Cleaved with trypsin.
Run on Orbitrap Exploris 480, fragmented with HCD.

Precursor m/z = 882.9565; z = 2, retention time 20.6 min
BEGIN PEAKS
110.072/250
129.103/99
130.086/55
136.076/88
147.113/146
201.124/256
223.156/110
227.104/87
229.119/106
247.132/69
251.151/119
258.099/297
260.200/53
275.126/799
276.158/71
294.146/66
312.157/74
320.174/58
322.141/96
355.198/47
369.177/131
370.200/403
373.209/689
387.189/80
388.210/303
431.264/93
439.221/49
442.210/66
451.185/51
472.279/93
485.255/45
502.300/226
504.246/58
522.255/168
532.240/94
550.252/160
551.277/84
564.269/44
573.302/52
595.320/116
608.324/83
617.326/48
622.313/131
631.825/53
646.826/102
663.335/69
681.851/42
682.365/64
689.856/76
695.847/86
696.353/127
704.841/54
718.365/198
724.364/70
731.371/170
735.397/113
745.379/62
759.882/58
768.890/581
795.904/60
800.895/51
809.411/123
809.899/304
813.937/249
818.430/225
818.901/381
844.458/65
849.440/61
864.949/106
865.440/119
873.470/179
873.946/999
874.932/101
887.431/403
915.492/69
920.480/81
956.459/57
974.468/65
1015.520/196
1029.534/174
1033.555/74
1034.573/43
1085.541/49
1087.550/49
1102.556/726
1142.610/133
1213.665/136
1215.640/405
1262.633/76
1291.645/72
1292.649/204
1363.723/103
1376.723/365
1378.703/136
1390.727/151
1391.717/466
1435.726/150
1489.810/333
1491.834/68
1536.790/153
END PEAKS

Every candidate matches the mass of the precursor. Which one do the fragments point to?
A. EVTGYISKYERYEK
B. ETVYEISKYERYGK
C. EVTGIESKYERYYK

A, which is EVTGYISKYERYEK. A count of matched b and y ions gives 21 for A, 5 for B and 14 for C.

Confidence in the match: fairly confident
Peak assignments: 129.103 y1-H2O; 130.086 y1-NH3; 136.076 Imm-Y; 147.113 y1; 201.124 a2; 229.119 b2; 276.158 y2; 312.157 b3-H2O; 320.174 int RY; 322.141 int TGY; 369.177 b4-H2O; 387.189 b4; 439.221 y3; 522.255 a5; 532.240 b5-H2O; 550.252 b5; 595.320 y4; 608.324 y9++; 663.335 b6; 689.856 y10++; 718.365 y11++; 724.364 y5; 759.882 y12-H2O++; 768.890 y12++; 800.895 b13-H2O++; 809.899 b13++; 818.430 y13++; 873.946 parent-H2O++; 887.431 y6; 1015.520 y7; 1102.556 y8; 1215.640 y9; 1378.703 y10; 1435.726 y11